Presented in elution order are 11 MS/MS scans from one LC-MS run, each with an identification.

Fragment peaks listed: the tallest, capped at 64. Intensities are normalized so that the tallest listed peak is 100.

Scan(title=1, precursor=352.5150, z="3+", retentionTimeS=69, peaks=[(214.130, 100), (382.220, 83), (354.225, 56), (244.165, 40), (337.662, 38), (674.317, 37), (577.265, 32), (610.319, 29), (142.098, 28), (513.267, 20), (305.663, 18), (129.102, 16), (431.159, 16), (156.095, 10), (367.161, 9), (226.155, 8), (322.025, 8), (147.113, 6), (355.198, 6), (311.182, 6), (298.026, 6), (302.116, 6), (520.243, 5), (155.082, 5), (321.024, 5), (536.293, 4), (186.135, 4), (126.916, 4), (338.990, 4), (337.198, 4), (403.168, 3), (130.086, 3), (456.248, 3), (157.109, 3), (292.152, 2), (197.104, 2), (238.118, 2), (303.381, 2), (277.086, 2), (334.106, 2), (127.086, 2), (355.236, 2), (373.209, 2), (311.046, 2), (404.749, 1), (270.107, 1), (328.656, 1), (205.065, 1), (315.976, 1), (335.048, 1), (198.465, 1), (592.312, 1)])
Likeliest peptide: RGPAPGM[Oxidation]EPK (prob. 99%)
Assigned peaks:
127.086,internal GP-CO
129.102,y1-H2O+
130.086,y1-NH3+
147.113,y1+
155.082,internal GP
156.095,b3++
186.135,a2+
197.104,b2-NH3+
205.065,internal GM[Oxidation]
214.130,b2+
226.155,y2-H2O+
244.165,y2+
277.086,internal M[Oxidation]E
302.116,internal PGM[Oxidation]
305.663,y6-CH4SO++
311.182,b3+
328.656,y6-H2O++
334.106,internal GM[Oxidation]E
337.662,y6++
354.225,a4+
355.198,y3-H2O+
373.209,y3+
382.220,b4+
431.159,internal PGM[Oxidation]E
456.248,y4-CH4SO+
513.267,y5-CH4SO+
520.243,y4+
536.293,b6+
577.265,y5+
610.319,y6-CH4SO+
674.317,y6+

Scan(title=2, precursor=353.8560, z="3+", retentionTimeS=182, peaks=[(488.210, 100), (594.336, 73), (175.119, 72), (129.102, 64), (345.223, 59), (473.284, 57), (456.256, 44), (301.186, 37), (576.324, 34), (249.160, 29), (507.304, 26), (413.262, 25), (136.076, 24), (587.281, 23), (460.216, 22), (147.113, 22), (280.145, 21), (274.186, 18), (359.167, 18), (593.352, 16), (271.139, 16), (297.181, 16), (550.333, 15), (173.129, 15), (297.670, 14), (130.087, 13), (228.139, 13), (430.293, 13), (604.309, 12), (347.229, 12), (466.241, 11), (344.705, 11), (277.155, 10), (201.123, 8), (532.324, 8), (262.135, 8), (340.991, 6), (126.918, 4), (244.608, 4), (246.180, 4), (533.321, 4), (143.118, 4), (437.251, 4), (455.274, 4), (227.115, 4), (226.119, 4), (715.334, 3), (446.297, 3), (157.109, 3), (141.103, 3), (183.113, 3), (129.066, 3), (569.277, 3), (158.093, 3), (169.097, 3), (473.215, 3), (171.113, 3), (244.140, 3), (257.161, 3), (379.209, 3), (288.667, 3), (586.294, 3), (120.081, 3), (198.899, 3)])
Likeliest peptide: SRDEVQAVR (prob. 99%)
Assigned peaks:
157.109,y1-H2O+
158.093,y1-NH3+
175.119,y1+
227.115,b2-NH3+
244.140,b2+
244.608,b4++
257.161,y2-NH3+
274.186,y2+
345.223,y3+
359.167,b3+
455.274,y4-H2O+
456.256,y4-NH3+
460.216,a4+
473.284,y4+
488.210,b4+
587.281,b5+
715.334,b6+

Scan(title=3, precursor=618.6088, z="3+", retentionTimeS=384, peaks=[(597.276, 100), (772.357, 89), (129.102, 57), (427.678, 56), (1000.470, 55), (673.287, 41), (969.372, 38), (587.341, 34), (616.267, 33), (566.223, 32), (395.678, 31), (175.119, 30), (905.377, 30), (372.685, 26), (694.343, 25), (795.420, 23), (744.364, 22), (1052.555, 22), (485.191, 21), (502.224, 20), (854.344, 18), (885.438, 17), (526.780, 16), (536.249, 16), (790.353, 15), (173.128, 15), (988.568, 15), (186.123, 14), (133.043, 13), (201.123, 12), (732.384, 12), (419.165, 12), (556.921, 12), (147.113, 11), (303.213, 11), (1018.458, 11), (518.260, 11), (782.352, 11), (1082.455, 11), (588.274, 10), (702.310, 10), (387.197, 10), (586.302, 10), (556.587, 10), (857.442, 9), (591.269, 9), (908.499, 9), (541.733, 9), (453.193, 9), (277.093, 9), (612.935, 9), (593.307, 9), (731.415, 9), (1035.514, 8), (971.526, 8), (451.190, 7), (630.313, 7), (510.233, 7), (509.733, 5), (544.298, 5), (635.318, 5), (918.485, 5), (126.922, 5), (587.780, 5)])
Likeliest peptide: ADRTGDGVIDC[Carbamidomethyl]KDM[Oxidation]ER (prob. 99%)
Assigned peaks:
133.043,Imm-C(cam)
175.119,y1+
387.197,y3-CH4SO+
395.678,y6-CH4SO++
419.165,y6-NH3++
427.678,y6++
451.190,y3+
453.193,y7-CH4SO++
485.191,y7++
502.224,y4-CH4SO+
509.733,y8-CH4SO++
541.733,y8++
556.587,y14+++
556.921,y14+++ M+1
566.223,y4+
588.274,a6+
591.269,y9++
597.276,parent-CH4SO+++
612.935,parent-NH3+++
616.267,b6+
673.287,b7+
702.310,b13++
744.364,a8+
772.357,b8+
790.353,y6-CH4SO+
854.344,y6+
857.442,a9+
885.438,b9+
905.377,y7-CH4SO+
969.372,y7+
1000.470,b10+
1018.458,y8-CH4SO+
1082.455,y8+

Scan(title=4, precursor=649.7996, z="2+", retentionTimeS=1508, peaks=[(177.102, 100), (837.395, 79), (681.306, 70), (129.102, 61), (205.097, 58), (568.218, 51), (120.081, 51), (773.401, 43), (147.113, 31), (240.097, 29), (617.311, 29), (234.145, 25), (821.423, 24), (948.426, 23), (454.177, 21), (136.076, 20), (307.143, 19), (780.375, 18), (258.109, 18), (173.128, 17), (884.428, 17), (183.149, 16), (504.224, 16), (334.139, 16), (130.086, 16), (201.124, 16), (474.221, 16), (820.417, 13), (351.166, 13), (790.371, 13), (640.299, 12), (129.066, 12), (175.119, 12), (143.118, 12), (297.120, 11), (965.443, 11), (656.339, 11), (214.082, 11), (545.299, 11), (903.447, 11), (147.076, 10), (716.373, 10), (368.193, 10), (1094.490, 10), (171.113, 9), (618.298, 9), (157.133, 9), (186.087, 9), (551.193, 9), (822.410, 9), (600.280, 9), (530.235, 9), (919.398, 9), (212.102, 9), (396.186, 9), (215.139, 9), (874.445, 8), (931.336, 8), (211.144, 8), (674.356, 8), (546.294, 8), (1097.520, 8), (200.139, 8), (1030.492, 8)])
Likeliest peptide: GFEQGVLNM[Oxidation]C[Carbamidomethyl]K (prob. 99%)
Assigned peaks:
120.081,Imm-F
129.102,y1-H2O+
130.086,y1-NH3+
147.113,y1+
177.102,a2+
186.087,internal QG
205.097,b2+
240.097,internal EQ-H2O
258.109,internal EQ
307.143,y2+
334.139,b3+
454.177,y3+
504.224,y4-CH4SO+
551.193,y4-NH3+
568.218,y4+
600.280,b6-H2O+
617.311,y5-CH4SO+
681.306,y5+
716.373,y6-CH4SO+
773.401,y7-CH4SO+
780.375,y6+
837.395,y7+
948.426,y8-NH3+
965.443,y8+
1030.492,y9-CH4SO+
1094.490,y9+

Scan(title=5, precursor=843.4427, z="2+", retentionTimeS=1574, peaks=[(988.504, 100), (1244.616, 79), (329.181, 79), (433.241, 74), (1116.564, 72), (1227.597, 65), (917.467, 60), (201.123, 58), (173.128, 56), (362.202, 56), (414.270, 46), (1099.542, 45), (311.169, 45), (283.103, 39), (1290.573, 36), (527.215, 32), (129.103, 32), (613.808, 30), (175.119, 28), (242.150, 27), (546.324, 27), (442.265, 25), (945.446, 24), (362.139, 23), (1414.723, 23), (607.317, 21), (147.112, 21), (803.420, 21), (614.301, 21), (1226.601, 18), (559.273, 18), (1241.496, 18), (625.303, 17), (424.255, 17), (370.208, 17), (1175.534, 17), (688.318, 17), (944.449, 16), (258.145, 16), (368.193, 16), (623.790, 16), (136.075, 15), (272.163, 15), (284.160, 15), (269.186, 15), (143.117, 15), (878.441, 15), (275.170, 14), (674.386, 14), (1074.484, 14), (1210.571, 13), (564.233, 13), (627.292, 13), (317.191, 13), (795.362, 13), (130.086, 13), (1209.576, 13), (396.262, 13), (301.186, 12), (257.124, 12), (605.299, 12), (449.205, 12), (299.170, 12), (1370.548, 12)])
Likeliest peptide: SLAGIQQANEQIASQK (prob. 99%)
Assigned peaks:
129.103,y1-H2O+
130.086,y1-NH3+
147.112,y1+
173.128,a2+
201.123,b2+
242.150,internal IQ
257.124,internal QQ
258.145,y2-NH3+
272.163,b3+
275.170,y2+
299.170,internal GIQ
301.186,a4+
311.169,b4-H2O+
329.181,b4+
362.202,y3+
370.208,internal IQQ
414.270,a5+
424.255,b5-H2O+
433.241,y4+
442.265,b5+
546.324,y5+
613.808,y11-H2O++
614.301,y11-NH3++
674.386,y6+
803.420,y7+
917.467,y8+
988.504,y9+
1099.542,y10-NH3+
1116.564,y10+
1226.601,y11-H2O+
1227.597,y11-NH3+
1244.616,y11+
1414.723,y13+

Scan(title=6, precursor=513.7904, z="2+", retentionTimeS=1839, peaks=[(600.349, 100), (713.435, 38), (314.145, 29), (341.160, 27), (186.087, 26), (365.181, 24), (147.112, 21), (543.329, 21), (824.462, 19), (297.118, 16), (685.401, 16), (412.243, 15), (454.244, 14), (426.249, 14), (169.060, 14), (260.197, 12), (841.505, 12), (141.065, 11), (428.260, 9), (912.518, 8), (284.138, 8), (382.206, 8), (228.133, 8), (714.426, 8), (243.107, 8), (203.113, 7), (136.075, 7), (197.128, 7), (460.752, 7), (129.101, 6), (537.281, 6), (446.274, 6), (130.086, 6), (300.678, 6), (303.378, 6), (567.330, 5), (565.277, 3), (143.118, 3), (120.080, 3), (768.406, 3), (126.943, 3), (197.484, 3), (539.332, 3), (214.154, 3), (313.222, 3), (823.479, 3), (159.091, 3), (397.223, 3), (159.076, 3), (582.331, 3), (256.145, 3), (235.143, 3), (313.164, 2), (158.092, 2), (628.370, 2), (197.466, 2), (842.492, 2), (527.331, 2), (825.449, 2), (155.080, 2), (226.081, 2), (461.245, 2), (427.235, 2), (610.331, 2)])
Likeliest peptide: ANQIGPWIK (prob. 99%)
Assigned peaks:
129.101,y1-H2O+
130.086,y1-NH3+
147.112,y1+
155.080,internal GP
158.092,a2+
159.091,Imm-W
169.060,b2-NH3+
186.087,b2+
243.107,internal NQ
256.145,internal PW-CO
260.197,y2+
284.138,internal PW
297.118,b3-NH3+
300.678,y5++
314.145,b3+
341.160,internal GPW
397.223,internal PWI
446.274,y3+
454.244,internal IGPW
543.329,y4+
600.349,y5+
713.435,y6+
824.462,y7-NH3+

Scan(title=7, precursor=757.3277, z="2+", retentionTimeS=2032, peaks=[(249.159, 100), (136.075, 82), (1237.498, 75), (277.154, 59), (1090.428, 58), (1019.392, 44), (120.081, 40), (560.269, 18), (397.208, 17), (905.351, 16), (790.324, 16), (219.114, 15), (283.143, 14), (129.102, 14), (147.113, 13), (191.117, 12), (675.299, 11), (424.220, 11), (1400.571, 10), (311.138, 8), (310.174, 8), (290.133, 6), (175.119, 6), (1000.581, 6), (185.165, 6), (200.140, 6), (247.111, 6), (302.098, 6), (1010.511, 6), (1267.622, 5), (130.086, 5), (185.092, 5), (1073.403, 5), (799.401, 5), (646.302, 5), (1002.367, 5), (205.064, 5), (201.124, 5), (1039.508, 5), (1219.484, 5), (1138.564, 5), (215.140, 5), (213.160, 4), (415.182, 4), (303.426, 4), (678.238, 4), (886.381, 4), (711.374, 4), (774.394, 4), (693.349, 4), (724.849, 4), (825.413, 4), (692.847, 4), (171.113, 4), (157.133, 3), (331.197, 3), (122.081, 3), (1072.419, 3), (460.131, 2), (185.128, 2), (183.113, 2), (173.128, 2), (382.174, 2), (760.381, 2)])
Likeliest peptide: IYFANDDDYSYK (prob. 99%)
Assigned peaks:
120.081,Imm-F
129.102,y1-H2O+
130.086,y1-NH3+
136.075,Imm-Y
147.113,y1+
191.117,internal FA-CO
219.114,internal FA
249.159,a2+
277.154,b2+
283.143,internal YF-CO
310.174,y2+
311.138,internal YF
382.174,internal YFA
397.208,y3+
424.220,b3+
460.131,internal NDDD
560.269,y4+
675.299,y5+
790.324,y6+
905.351,y7+
1002.367,y8-NH3+
1019.392,y8+
1072.419,y9-H2O+
1073.403,y9-NH3+
1090.428,y9+
1219.484,y10-H2O+
1237.498,y10+
1400.571,y11+
Apparently also in the isolation window: DEGLVLIKPEESGK (2+), giving b3+ 302.098, b4+ 415.182, y6+ 646.302, y7+ 774.394

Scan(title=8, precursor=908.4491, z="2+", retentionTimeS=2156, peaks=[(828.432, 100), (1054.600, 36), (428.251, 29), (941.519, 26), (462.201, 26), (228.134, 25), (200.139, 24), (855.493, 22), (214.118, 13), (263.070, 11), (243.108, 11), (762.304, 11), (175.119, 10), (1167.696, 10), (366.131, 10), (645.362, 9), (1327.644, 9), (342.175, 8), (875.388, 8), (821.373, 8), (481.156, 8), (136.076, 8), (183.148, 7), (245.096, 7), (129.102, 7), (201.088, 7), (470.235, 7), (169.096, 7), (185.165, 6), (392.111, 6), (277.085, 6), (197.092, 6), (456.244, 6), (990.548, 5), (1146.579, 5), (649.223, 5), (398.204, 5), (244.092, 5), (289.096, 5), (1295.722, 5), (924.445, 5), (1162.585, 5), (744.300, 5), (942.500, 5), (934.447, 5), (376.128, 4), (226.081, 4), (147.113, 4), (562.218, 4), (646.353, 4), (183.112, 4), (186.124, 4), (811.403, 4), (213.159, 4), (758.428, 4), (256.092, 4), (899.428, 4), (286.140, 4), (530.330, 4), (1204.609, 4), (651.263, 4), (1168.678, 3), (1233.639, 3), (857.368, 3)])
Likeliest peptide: DSASC[Carbamidomethyl]QIIIPQNQVSR (prob. 90%)
Assigned peaks:
175.119,y1+
256.092,b3-H2O+
342.175,internal NQV
376.128,internal SC[Carbamidomethyl]Q
470.235,internal QNQV
649.223,b6+
744.300,b7-H2O+
762.304,b7+
811.403,y7-NH3+
828.432,y7+
857.368,b8-H2O+
875.388,b8+
941.519,y8+
1054.600,y9+
1167.696,y10+
1295.722,y11+
1327.644,b12+

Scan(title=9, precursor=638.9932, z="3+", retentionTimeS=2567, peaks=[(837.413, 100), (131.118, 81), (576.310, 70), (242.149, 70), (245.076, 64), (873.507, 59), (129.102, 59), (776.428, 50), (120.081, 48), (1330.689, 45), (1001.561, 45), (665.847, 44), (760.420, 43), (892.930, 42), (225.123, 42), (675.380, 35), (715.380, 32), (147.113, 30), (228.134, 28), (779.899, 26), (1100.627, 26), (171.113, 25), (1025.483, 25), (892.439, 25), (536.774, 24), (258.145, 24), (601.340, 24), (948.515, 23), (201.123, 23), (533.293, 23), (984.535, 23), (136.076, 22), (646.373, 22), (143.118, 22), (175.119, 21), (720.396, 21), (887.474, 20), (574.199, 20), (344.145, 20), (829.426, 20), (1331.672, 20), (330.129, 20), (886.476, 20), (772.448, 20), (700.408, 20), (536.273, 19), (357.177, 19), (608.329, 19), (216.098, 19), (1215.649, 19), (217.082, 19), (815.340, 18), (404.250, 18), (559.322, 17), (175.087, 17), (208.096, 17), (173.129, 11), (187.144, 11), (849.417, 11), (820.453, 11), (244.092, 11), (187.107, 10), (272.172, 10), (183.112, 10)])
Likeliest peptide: LQDEVDDVQLNLEKEK (prob. 99%)
Assigned peaks:
129.102,y1-H2O+
147.113,y1+
216.098,internal QD-CO
217.082,internal DE-CO
225.123,b2-NH3+
228.134,internal VQ
242.149,b2+
244.092,internal QD
245.076,internal DE
258.145,y2-H2O+
330.129,internal VDD
344.145,internal DEV
357.177,b3+
404.250,y3+
533.293,y4+
608.329,y10++
646.373,y5+
665.847,y11++
715.380,y12++
760.420,y6+
779.899,y13++
815.340,b7+
837.413,y14++
873.507,y7+
892.439,y15-H2O++
892.930,y15-NH3++
984.535,y8-NH3+
1001.561,y8+
1100.627,y9+
1215.649,y10+
1330.689,y11+

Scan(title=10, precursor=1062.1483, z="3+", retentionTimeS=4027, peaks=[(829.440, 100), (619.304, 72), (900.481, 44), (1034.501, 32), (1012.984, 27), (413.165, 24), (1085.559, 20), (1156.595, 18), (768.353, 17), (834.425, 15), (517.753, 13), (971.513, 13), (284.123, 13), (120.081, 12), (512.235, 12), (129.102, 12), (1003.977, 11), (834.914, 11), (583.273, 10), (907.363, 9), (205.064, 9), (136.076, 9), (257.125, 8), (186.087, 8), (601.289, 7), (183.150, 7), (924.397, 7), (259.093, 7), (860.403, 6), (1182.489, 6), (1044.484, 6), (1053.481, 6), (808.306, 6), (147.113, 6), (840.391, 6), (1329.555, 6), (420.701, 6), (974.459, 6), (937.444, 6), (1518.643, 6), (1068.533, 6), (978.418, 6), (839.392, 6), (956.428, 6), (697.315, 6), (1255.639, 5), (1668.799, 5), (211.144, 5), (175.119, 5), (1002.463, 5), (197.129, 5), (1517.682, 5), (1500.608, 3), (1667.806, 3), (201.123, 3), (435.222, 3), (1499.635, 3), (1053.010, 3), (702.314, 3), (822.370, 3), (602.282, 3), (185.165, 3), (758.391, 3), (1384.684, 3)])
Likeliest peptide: GM[Oxidation]FPDNFVEEFSTPGEEVANAAPLPSSNSK (prob. 90%)
Assigned peaks:
120.081,Imm-F
129.102,y1-H2O+
147.113,y1+
183.150,internal PL-CO
186.087,internal AN
205.064,b2+
211.144,internal PL
257.125,internal ANA
259.093,internal EE
284.123,internal PGE
413.165,internal PGEE
435.222,y4+
512.235,internal PGEEV
583.273,internal PGEEVA
601.289,y6-H2O+
602.282,y6-NH3+
619.304,y6+
702.314,internal PDNFVE
808.306,b7-NH3+
829.440,y8+
834.425,y17++
900.481,y9+
907.363,b8-NH3+
924.397,b8+
971.513,y10+
1068.533,y11-NH3+
1085.559,y11+
1156.595,y12+
1182.489,b10+
1329.555,b11+
1384.684,y14+
1499.635,b13-H2O+
1500.608,b13-NH3+
1667.806,y17+
1668.799,y17+ M+1

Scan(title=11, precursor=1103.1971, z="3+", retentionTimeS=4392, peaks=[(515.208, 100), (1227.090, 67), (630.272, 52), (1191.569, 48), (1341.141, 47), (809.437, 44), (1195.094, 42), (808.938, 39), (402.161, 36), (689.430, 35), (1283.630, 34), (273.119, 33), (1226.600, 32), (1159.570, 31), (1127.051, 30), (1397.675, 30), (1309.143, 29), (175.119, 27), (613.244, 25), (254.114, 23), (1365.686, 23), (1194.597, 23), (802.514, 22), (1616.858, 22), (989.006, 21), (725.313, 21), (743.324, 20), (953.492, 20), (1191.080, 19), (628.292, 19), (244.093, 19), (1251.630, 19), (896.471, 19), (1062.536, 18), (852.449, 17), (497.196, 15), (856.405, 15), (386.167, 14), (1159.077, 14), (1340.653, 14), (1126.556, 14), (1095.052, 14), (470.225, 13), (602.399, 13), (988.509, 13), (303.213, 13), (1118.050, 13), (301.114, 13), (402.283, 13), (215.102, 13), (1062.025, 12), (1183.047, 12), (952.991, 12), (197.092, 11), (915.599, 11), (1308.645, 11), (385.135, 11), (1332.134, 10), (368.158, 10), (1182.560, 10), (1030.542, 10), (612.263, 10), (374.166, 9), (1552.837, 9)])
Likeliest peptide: [Acetyl]-ATGNELDLAEEM[Oxidation]ANSSPEQAM[Oxidation]ELLSSIVKR (prob. 99%)
Assigned peaks:
175.119,y1+
197.092,b2-H2O+
215.102,b2+
244.093,internal NE
254.114,b3-H2O+
273.119,internal TGN
301.114,internal GNE
303.213,y2+
368.158,b4-H2O+
386.167,b4+
402.161,internal TGNE
402.283,y3+
497.196,b5-H2O+
515.208,b5+
602.399,y5+
628.292,b6+
689.430,y6+
725.313,b7-H2O+
743.324,b7+
802.514,y7+
808.938,y14++
809.437,y14++ M+1
852.449,y15++
856.405,b8+
915.599,y8+
952.991,y17++
953.492,y17++ M+1
988.509,y18++
989.006,y18++ M+1
1062.025,y19++
1062.536,y19++ M+1
1118.050,y20-NH3++
1126.556,y20++
1127.051,y20++ M+1
1159.077,y21-CH4SO++
1159.570,y21-CH4SO++ M+1
1182.560,y21-NH3++
1191.080,y21++
1194.597,y22-CH4SO++
1195.094,y22-CH4SO++ M+1
1226.600,y22++
1308.645,y24-CH4SO++
1309.143,y24-CH4SO++ M+1
1332.134,y24-NH3++
1340.653,y24++
1616.858,y14+

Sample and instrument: Proteins were cut into peptides with trypsin. Fragment ions were generated by HCD.